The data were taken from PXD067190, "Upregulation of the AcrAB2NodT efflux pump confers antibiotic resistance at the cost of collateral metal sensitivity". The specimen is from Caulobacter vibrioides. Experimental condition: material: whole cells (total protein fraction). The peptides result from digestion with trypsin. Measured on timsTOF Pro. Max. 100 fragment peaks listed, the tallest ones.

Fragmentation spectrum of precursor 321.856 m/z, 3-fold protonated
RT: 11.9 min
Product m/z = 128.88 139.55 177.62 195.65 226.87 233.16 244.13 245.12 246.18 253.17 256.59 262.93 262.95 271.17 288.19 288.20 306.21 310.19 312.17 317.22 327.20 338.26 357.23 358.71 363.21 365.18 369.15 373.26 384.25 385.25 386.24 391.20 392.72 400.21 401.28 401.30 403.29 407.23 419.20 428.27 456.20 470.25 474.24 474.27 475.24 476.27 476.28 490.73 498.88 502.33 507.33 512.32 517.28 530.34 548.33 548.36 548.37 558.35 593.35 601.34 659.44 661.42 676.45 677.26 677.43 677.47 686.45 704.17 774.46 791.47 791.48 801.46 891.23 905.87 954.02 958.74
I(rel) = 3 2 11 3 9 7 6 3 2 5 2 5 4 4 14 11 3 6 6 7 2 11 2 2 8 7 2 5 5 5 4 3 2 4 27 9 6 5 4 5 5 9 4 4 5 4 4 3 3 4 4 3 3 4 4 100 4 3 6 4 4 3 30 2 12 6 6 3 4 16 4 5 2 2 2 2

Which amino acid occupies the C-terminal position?
Arginine [R].

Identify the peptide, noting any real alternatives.
ATDKFIIR
Certainty: 98%

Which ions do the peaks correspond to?
288.20 -> y2; 384.25 -> y3-NH3; 391.20 -> int. DKF; 401.28 -> y3; 548.36 -> y4; 676.45 -> y5; 774.46 -> y6-NH3; 791.48 -> y6

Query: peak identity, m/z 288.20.
The ion y2 accounts for m/z 288.20: the last 2 residues (IR), charge 1+.

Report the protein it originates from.
Large ribosomal subunit protein uL2 (rplB, Q9A8V0), residues 263 to 270.

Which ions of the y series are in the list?
y2, y3, y4, y5 and y6.

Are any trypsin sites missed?
The enzyme failed to cut after K4, giving a count of 1.